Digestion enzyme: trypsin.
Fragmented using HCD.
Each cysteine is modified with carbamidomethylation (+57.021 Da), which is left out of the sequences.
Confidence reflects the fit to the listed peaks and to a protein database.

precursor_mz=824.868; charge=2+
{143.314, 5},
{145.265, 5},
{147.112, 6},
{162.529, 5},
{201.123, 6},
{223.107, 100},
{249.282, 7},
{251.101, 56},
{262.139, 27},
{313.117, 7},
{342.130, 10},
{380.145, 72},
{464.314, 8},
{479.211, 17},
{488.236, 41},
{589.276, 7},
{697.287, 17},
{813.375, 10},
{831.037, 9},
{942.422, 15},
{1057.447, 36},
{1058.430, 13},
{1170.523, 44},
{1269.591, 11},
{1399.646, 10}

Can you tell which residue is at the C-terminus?
K (lysine).

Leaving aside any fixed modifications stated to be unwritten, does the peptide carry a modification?
No, nothing to report.

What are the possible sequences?
SYEVLDEHSTPEDK, 0.99

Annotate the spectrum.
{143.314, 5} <?>,
{145.265, 5} <?>,
{147.112, 6} <y1>,
{162.529, 5} <?>,
{201.123, 6} <?>,
{223.107, 100} <a2>,
{249.282, 7} <?>,
{251.101, 56} <b2>,
{262.139, 27} <y2>,
{313.117, 7} <?>,
{342.130, 10} <internal-PED>,
{380.145, 72} <b3>,
{464.314, 8} <?>,
{479.211, 17} <b4>,
{488.236, 41} <y4>,
{589.276, 7} <y5>,
{697.287, 17} <?>,
{813.375, 10} <y7>,
{831.037, 9} <?>,
{942.422, 15} <y8>,
{1057.447, 36} <y9>,
{1058.430, 13} <?>,
{1170.523, 44} <y10>,
{1269.591, 11} <y11>,
{1399.646, 10} <?>